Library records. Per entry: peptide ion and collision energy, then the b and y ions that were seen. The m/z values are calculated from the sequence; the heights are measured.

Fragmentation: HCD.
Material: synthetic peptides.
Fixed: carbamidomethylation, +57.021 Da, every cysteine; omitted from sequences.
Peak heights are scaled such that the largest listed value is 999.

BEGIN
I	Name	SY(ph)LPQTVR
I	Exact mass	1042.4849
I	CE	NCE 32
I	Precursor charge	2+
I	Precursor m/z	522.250
n|MZ|INTENSITY|label
1|175.12|50|y1
2|274.19|20|y2
3|300.68|90|y5++
4|331.07|739|b2
5|357.22|30|y6++
6|375.24|60|y3
7|444.15|110|b3
8|503.29|60|y4
9|600.35|999|y5
10|713.43|240|y6
11|956.46|20|y7
END

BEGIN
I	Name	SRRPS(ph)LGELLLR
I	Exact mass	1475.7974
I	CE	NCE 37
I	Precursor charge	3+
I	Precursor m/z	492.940
n|MZ|INTENSITY|label
1|175.12|999|y1
2|200.62|290|b3++
3|201.15|20|y3++
4|244.14|70|b2
5|249.15|140|b4++
6|257.69|30|y4++
7|288.20|310|y2
8|332.65|50|b5++
9|400.24|100|b3
10|401.29|639|y3
11|417.70|30|b7++
12|482.22|310|b8++
13|514.37|809|y4
14|538.77|140|b9++
15|595.31|20|b10++
16|617.34|30|y10++
17|643.41|310|y5
18|700.44|929|y6
19|813.52|260|y7
END

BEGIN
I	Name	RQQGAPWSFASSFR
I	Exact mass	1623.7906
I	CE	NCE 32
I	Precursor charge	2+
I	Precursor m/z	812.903
n|MZ|INTENSITY|label
1|175.12|869|y1
2|322.19|78|y2
3|496.25|246|y4
4|541.28|545|b5
5|542.76|234|y9++
6|565.28|78|b10++
7|567.29|285|y5
8|638.34|78|b6
9|824.42|91|b7
10|911.45|311|b8
11|1058.52|143|b9
12|1084.52|999|y9
13|1129.55|246|b10
14|1155.56|91|y10
15|1212.58|337|y11
16|1216.59|91|b11
17|1340.64|260|y12
18|1450.69|272|b13
19|1468.70|649|y13
END

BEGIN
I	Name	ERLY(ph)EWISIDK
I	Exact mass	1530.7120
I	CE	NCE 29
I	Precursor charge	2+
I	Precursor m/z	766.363
n|MZ|INTENSITY|label
1|147.11|500|y1
2|262.14|999|y2
3|286.15|80|b2
4|375.22|270|y3
5|462.26|969|y4
6|479.20|30|b6++
7|535.74|20|b7++
8|575.34|130|y5
9|579.26|50|b8++
10|701.84|340|y10++
11|761.42|170|y6
12|771.31|170|b5
13|957.39|330|b6
14|1070.47|509|b7
15|1157.50|200|b8
16|1246.58|160|y9
17|1270.59|130|b9
18|1385.61|400|b10
END

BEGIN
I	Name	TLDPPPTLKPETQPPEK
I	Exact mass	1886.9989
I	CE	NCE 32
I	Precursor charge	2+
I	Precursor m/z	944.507
n|MZ|INTENSITY|label
1|147.11|20|y1
2|215.14|30|b2
3|330.17|70|b3
4|373.21|50|y3
5|427.22|20|b4
6|470.26|370|y4
7|524.27|20|b5
8|682.87|100|y12++
9|699.37|20|y6
10|731.40|470|y13++
11|779.93|999|y14++
12|835.46|20|b8
13|925.46|180|y8
14|1053.56|50|y9
15|1166.64|20|y10
16|1364.74|110|y12
17|1418.75|10|b13
18|1461.79|60|y13
19|1558.85|20|y14
END

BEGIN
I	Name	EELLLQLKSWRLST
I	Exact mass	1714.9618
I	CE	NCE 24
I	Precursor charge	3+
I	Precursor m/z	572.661
n|MZ|INTENSITY|label
1|259.09|70|b2
2|372.18|20|b3
3|439.25|120|y7++
4|495.79|80|y8++
5|559.82|340|y9++
6|616.36|999|y10++
7|662.36|10|y5
8|672.90|519|y11++
9|729.45|350|y12++
10|749.39|60|y6
11|793.97|30|y13++
12|877.49|10|y7
13|990.57|10|y8
END

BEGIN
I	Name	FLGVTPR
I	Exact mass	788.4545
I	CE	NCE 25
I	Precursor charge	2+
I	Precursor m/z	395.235
n|MZ|INTENSITY|label
1|261.16|100|b2
2|272.17|20|y2
3|318.18|30|b3
4|321.70|20|y6++
5|373.22|60|y3
6|472.29|30|y4
7|529.31|999|y5
8|642.39|120|y6
END

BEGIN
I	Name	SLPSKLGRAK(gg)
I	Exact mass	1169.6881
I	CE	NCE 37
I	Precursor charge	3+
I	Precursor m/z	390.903
n|MZ|INTENSITY|label
1|201.12|190|b2
2|261.16|70|y1
3|332.19|80|y2
4|393.75|90|y6++
5|420.26|30|b8++
6|437.27|60|y7++
7|485.79|60|y8++
8|488.29|500|y3
9|542.34|50|y9++
10|545.32|639|y4
11|658.40|999|y5
12|786.49|330|y6
13|839.51|30|b8
14|873.53|629|y7
END

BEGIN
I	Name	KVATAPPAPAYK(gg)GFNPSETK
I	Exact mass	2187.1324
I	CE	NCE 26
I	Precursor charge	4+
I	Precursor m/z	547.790
n|MZ|INTENSITY|label
1|147.11|10|y1
2|248.16|60|y2
3|281.15|50|y5++
4|284.68|270|b6++
5|333.20|150|b7++
6|338.17|10|y6++
7|368.72|50|b8++
8|417.25|10|b9++
9|464.24|20|y4
10|471.29|470|b5
11|484.91|160|y12+++
12|534.30|20|b11++
13|561.29|250|y5
14|568.35|250|b6
15|573.29|120|y15+++
16|642.81|80|y10++
17|654.33|20|y18+++
18|675.33|50|y6
19|678.33|40|y11++
20|726.86|999|y12++
21|736.44|250|b8
22|762.38|90|y13++
23|810.90|210|y14++
24|822.40|10|y7
25|859.43|20|y15++
26|879.42|80|y8
27|1121.56|20|y9
28|1284.62|10|y10
END

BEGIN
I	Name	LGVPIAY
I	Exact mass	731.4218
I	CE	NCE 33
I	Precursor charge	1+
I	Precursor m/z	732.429
n|MZ|INTENSITY|label
1|171.11|30|b2
2|182.08|60|y1
3|253.12|210|y2
4|270.18|80|b3
5|366.20|50|y3
6|367.23|150|b4
7|463.26|999|y4
8|480.32|60|b5
9|551.36|70|b6
10|562.32|40|y5
END

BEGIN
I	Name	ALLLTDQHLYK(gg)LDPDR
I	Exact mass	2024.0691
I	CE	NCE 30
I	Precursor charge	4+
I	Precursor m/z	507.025
n|MZ|INTENSITY|label
1|175.12|180|y1
2|185.13|410|b2
3|194.10|90|y3++
4|290.15|30|y2
5|298.21|140|b3
6|387.20|999|y3
7|429.23|50|y6++
8|502.23|220|y4
9|510.76|30|y7++
10|538.93|80|y12+++
11|576.63|60|y13+++
12|614.32|40|y14+++
13|615.31|200|y5
14|635.83|130|y9++
15|699.86|70|y10++
16|757.37|190|y11++
17|807.90|919|y12++
18|857.45|100|y6
19|864.44|190|y13++
20|1020.51|170|y7
21|1133.59|70|y8
END

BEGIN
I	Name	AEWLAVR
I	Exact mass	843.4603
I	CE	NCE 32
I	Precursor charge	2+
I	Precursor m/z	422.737
n|MZ|INTENSITY|label
1|175.12|240|y1
2|201.09|230|b2
3|274.19|100|y2
4|322.70|10|y5++
5|345.22|539|y3
6|387.17|50|b3
7|458.31|729|y4
8|644.39|999|y5
9|773.43|40|y6
END

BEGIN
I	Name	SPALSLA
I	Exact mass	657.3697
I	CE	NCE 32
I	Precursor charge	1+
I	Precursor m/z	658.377
n|MZ|INTENSITY|label
1|185.09|210|b2
2|203.14|60|y2
3|256.13|999|b3
4|290.17|30|y3
5|369.21|360|b4
6|403.26|30|y4
7|456.25|220|b5
8|569.33|60|b6
9|571.34|30|y6
END

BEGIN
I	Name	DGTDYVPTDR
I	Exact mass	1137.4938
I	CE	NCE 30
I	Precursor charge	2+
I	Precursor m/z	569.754
n|MZ|INTENSITY|label
1|173.06|60|b2
2|175.12|100|y1
3|274.10|80|b3
4|389.13|100|b4
5|391.19|20|y3
6|488.25|999|y4
7|552.19|70|b5
8|587.31|290|y5
9|651.26|30|b6
10|750.38|230|y6
11|865.41|200|y7
12|966.45|20|y8
END